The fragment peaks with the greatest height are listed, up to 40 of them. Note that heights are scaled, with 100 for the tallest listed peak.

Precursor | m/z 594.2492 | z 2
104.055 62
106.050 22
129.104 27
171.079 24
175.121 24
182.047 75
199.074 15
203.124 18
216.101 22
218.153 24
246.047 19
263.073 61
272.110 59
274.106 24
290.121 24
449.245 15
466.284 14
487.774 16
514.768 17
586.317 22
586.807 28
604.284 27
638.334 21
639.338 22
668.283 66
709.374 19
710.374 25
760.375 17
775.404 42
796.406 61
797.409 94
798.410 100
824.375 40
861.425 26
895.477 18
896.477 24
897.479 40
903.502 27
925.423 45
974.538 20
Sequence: DM(ox)TGVGMM(ox)DAK
ID confidence: 0.50
Next best: DM(ox)TGVGM(ox)MDAK (0.40)
These differ only in where the modification sits.
Precursor neutral mass: 1186.484 Da
Annotated peaks for the leading candidate: 218.153 [y2], 668.283 [y6], 824.375 [y8], 925.423 [y9], 263.073 [b2], 129.104 [y1-H2O], 604.284 [y6-CH4SO], 760.375 [y8-CH4SO], 861.425 [y9-CH4SO], 199.074 [b2-CH4SO], 104.055 [Imm-M]

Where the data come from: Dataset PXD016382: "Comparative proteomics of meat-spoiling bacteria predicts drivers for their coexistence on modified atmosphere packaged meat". Recorded for this sample: material: bacterial cells; medium: meat simulation medium; time: exponential growth phase. Protein cleavage by trypsin. Mass spectrometer: Q Exactive HF-X. Fragmentation method: HCD.